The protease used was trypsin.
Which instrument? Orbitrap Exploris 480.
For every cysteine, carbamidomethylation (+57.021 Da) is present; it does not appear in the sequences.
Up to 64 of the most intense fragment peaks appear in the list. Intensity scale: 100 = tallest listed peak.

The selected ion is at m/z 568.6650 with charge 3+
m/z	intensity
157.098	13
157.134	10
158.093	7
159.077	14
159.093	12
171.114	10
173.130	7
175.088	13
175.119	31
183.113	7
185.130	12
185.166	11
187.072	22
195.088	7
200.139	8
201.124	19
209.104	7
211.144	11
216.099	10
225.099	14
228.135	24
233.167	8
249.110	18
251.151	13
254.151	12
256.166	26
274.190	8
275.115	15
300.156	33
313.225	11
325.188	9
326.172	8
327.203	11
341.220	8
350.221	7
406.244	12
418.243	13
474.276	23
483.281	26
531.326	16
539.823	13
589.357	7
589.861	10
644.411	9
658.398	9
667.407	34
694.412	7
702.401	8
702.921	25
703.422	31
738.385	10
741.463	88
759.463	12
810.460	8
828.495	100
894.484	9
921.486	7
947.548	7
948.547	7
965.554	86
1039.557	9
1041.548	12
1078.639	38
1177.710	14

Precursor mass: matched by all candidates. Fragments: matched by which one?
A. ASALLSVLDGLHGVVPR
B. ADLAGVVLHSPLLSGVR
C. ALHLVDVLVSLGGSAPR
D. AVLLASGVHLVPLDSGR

B, ADLAGVVLHSPLLSGVR.

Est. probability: 99%
Explained peaks: 175.119 [y_1 +R], 274.190 [y_2 +V], 418.243 [y_4 +SG], 531.326 [y_5 +L], 644.411 [y_6 +L], 741.463 [y_7 +P], 828.495 [y_8 +S], 965.554 [y_9 +H], 483.281 [y_9²⁺], 1078.639 [y_10 +L], 539.823 [y_10²⁺], 1177.710 [y_11 +V], 589.357 [y_11²⁺], 667.407 [y_13²⁺ +GV], 702.921 [y_14²⁺ +A], 759.463 [y_15²⁺ +L], 187.072 [b_2 +AD], 300.156 [b_3 +L], 158.093 [y_1-NH3], 947.548 [y_9-H2O], 474.276 [y_9-H2O²⁺], 658.398 [y_13-H2O²⁺], 694.412 [y_14-NH3²⁺], 159.077 [a_2], 157.098 [int GV], 157.134 [int LA-CO], 173.130 [int LS-CO], 183.113 [int LS-H2O], 185.130 [int LA], 201.124 [int LS], 211.144 [int PL], 225.099 [int HS], 228.135 [int AGV], 251.151 [int LH], 256.166 [int GVV], 327.203 [int AGVV], 341.220 [int LAGV], 350.221 [int VLH], 589.861 [y_11²⁺ M+1], 703.422 [y_14²⁺ M+1], 948.547 [y_9-H2O M+1]